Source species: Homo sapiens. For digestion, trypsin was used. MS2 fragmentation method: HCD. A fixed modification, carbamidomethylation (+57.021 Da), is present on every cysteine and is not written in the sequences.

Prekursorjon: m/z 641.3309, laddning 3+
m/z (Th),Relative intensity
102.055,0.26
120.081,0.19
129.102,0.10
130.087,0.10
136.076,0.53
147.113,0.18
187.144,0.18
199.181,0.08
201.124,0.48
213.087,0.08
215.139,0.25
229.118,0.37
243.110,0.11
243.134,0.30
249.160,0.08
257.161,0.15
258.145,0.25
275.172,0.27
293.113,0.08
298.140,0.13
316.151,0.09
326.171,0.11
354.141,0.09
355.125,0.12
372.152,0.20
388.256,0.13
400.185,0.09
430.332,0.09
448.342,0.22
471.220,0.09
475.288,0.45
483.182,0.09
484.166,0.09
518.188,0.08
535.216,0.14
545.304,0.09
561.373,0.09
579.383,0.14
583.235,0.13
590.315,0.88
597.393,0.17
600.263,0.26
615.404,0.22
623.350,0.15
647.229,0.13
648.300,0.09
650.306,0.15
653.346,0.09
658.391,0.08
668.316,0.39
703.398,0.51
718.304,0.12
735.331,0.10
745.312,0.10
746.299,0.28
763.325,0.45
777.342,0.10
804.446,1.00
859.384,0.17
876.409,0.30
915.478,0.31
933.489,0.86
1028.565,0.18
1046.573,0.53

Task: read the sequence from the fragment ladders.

Given a precursor m/z of 641.3309 and a charge of 3+, the neutral mass equals 1920.971 Da.

y series read C-terminus first; origin at water plus a proton (19.018):
y1 147.113: +128.095 = K
y2 275.172: +128.059 = Q
y3 388.256: +113.084 = L/I
y4 475.288: +87.032 = S
y5 590.315: +115.027 = D
y6 703.398: +113.083 = L/I
y7 804.446: +101.048 = T
y8 933.489: +129.043 = E
y9 1046.573: +113.084 = L/I
Difference between MH+ and the last y ion: 875.41 = residues left unassigned

b ladder from the N-terminus, baseline proton = 1.007:
b2 229.118: +228.111 = a gap (could be D + L/I, or E + V, or M + P, in either order)
b4 400.185: +171.067 = a gap (could be G + N, in either order)
b5 471.220: +71.035 = A
b6 600.263: +129.043 = E
b7 763.325: +163.062 = Y
b8 876.409: +113.084 = L/I

The steps fix [gap 228.111][gap 171.067]AEYLLETLDSLQK, where a mass stands for residues that they leave open. I and L are not distinguished.

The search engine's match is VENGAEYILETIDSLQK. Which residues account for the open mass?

Gap 228.111 -> VE (228.111)
Gap 171.067 -> NG (171.064)
The whole peptide comes to 1920.968 Da, against 1920.971 measured.

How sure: 0.99
Ions assigned: 147.11 y1, 275.17 y2, 388.26 y3, 475.29 y4, 590.32 y5, 703.40 y6, 804.45 y7, 933.49 y8, 1046.57 y9, 229.12 b2, 400.19 b4, 471.22 b5, 600.26 b6, 763.33 b7, 876.41 b8, 129.10 y1-H2O, 130.09 y1-NH3, 257.16 y2-H2O, 258.15 y2-NH3, 915.48 y8-H2O, 1028.57 y9-H2O, 653.35 y11-NH3 2+, 583.24 b6-NH3, 745.31 b7-H2O, 746.30 b7-NH3, 859.38 b8-NH3, 201.12 a2, 735.33 a7, 187.14 internal TI-CO, 215.14 internal TI, 243.11 internal NGA, 243.13 internal LE, 293.11 internal EY, 298.14 internal IDS-H2O, 316.15 internal IDS, 372.15 internal ENGA, 102.06 immonium E, 136.08 immonium Y